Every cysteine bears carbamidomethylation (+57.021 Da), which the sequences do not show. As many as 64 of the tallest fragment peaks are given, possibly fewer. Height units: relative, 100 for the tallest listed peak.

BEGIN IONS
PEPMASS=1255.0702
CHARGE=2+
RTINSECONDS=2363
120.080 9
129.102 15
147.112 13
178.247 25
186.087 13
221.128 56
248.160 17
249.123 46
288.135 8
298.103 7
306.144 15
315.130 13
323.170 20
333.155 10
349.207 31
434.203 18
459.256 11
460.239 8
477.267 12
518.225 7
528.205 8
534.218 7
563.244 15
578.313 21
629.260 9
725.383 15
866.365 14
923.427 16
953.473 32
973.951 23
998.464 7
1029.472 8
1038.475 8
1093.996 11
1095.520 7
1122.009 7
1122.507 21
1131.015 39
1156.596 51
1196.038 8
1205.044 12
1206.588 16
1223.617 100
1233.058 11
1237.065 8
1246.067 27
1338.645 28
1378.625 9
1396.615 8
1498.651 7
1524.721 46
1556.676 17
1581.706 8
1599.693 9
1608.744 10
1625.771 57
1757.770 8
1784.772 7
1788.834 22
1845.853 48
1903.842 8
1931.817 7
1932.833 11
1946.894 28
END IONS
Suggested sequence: TFGQETGYTWDNRPMFTQTTK
Match confidence: confident
Calculated mass: 2508.1380 Da | Precursor error: -4.8 ppm | Intensity explained: 79% | Backbone bonds with an ion: 17 of 20 | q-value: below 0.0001 | Neutral mass: 2508.126 Da
Fragment assignments:
Imm-F 120.080
y1-H2O 129.102
y1 147.112
int GQ 186.087
a2 221.128
y2 248.160
b2 249.123
b3-H2O 288.135
b3 306.144
int GQE 315.130
int FGQ 333.155
y3 349.207
b4 434.203
y4-H2O 459.256
y4-NH3 460.239
y4 477.267
b5 563.244
y5 578.313
y6 725.383
b8-H2O 866.365
y15++ 923.427
y8 953.473
y16++ 973.951
y17-H2O++ 1029.472
y17++ 1038.475
y18-NH3++ 1093.996
y19-H2O++ 1122.009
y19++ 1131.015
y20-NH3++ 1196.038
y10-NH3 1206.588
y10 1223.617
precursor-H2O++ 1246.067
y11 1338.645
y12 1524.721
b13 1556.676
y13-NH3 1608.744
y13 1625.771
b15 1784.772
y14 1788.834
y15 1845.853
a16 1903.842
b16 1931.817
b16 isotope 1932.833
y16 1946.894

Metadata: Organism(s): Prevotella intermedia ATCC 25611 = DSM 20706. Sample conditions: strain: ATCC 25611. Digestion was done with trypsin. The instrument in this experiment was Orbitrap Fusion Lumos.